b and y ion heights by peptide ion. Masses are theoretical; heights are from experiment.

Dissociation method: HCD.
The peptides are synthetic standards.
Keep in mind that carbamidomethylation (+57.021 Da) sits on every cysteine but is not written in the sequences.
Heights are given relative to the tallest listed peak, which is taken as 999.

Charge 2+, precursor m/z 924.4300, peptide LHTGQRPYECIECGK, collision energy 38
147.113	261	y1
204.134	399	y2
251.150	999	b2
352.198	262	b3
364.165	932	y3
493.208	262	y4
693.379	225	b6
1082.538	228	b9
1484.695	357	b12
1597.710	252	y13

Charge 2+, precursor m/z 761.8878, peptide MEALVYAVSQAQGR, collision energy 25
175.119	58	y1
232.140	116	y2
261.090	130	b2
332.127	357	b3
360.199	87	y3
431.236	66	y4
445.212	255	b4
490.251	14	y9^2
544.280	182	b5
559.295	101	y5
646.327	418	y6
707.343	49	b6
745.395	284	y7
778.380	108	b7
816.432	417	y8
877.449	67	b8
979.496	999	y9
1078.564	385	y10
1092.539	318	b10
1163.577	25	b11
1191.648	97	y11

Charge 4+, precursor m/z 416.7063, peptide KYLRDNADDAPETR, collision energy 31
175.119	245	y1
251.635	823	y4^2
276.167	568	y2
287.824	6	b7^3
292.166	18	b2
338.692	6	b5^2
395.714	80	b6^2
405.209	582	y3
431.233	155	b7^2
488.746	333	b8^2
502.262	999	y4
546.259	831	b9^2
561.351	11	b4
581.778	105	b10^2
676.378	31	b5
688.326	6	y6
790.421	20	b6
861.458	17	b7
976.485	22	b8
1091.512	43	b9

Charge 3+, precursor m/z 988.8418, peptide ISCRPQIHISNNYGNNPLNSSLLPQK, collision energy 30
147.113	32	y1
275.171	52	y2
372.224	999	y3
485.308	173	y4
496.758	260	b8^2
517.255	41	b4
553.300	126	b9^2
685.424	39	y6
710.859	180	b12^2
772.456	45	y7
792.391	117	b13^2
820.902	29	b14^2
855.451	240	b7
877.923	116	b15^2
886.499	53	y8
934.945	282	b16^2
992.509	164	b8
1096.636	194	y10
1097.035	44	b19^2
1105.594	111	b9
1381.743	101	y13

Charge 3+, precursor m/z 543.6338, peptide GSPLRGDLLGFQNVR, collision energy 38
145.061	83	b2
175.119	193	y1
258.648	14	y4^2
274.187	61	y2
332.182	26	y5^2
342.177	9	b7^2
355.198	7	b4
388.230	205	y3
511.299	32	b5
516.289	423	y4
557.306	11	b11^2
637.852	18	y11^2
663.357	208	y5
683.347	579	b7
694.394	45	y12^2
720.379	999	y6
742.920	355	y13^2
796.431	288	b8
833.463	99	y7
909.515	52	b9
946.547	40	y8
966.537	92	b10
1118.595	31	y10

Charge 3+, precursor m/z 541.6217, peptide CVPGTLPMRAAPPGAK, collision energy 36
147.113	783	y1
218.150	213	y2
260.106	321	b2
372.224	324	y4
469.277	745	y5
498.276	192	y10^2
542.276	394	b10^2
554.818	99	y11^2
633.853	414	y13^2
682.379	999	y14^2
767.452	77	y8
995.545	829	y10
1266.699	210	y13

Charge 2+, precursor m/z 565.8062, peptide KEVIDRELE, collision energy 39
148.060	99	y1
258.145	108	b2
261.145	43	y2
357.213	92	b3
435.738	33	b7^2
470.297	16	b4
492.280	26	b8^2
546.288	372	y4
585.324	43	b5
661.315	269	y5
741.425	15	b6
774.399	580	y6
870.468	28	b7
873.468	999	y7
983.552	6	b8
1002.510	727	y8

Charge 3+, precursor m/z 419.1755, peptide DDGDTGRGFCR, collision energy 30
175.119	77	y1
231.061	140	b2
288.083	23	b3
335.150	41	y2
376.685	253	y6^2
427.208	999	y7^2
482.218	15	y3
484.722	174	y8^2
513.233	935	y9^2
539.240	109	y4
570.746	211	y10^2

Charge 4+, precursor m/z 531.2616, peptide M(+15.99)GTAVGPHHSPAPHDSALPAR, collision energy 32
175.119	285	y1
205.064	461	b2
306.112	130	b3
343.209	498	y3
433.728	346	y8^2
452.565	378	y13^3
456.293	212	y4
482.254	815	y9^2
498.252	107	y14^3
527.330	213	y5
530.603	260	y15^3
549.610	775	y16^3
566.299	565	y11^2
580.269	98	b12^2
582.633	602	y17^3
606.312	577	y18^3
609.815	476	y12^2
614.362	855	y6
639.994	204	y19^3
659.001	442	y20^3
729.389	999	y7
746.874	87	y14^2
795.400	116	y15^2
823.911	200	y16^2
866.448	224	y8
963.501	175	y9
1131.591	144	y11
1218.623	99	y12

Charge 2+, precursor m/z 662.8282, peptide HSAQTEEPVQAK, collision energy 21
147.113	167	y1
218.150	748	y2
225.098	983	b2
296.135	122	b3
346.208	364	y3
424.194	331	b4
542.330	768	y5
589.775	197	b11^2
671.372	334	y6
783.327	967	b7
800.415	178	y7
901.463	378	y8
979.448	294	b9
1029.521	330	y9
1100.558	999	y10
1178.544	446	b11
1187.590	514	y11

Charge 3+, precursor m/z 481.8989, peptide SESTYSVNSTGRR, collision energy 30
175.119	55	y1
217.082	213	b2
304.114	23	b3
345.686	18	y6^2
395.220	47	y7^2
438.736	201	y8^2
520.268	406	y9^2
570.791	221	y10^2
576.321	10	y5
614.307	999	y11^2
678.829	38	y12^2
690.364	14	y6
789.433	7	y7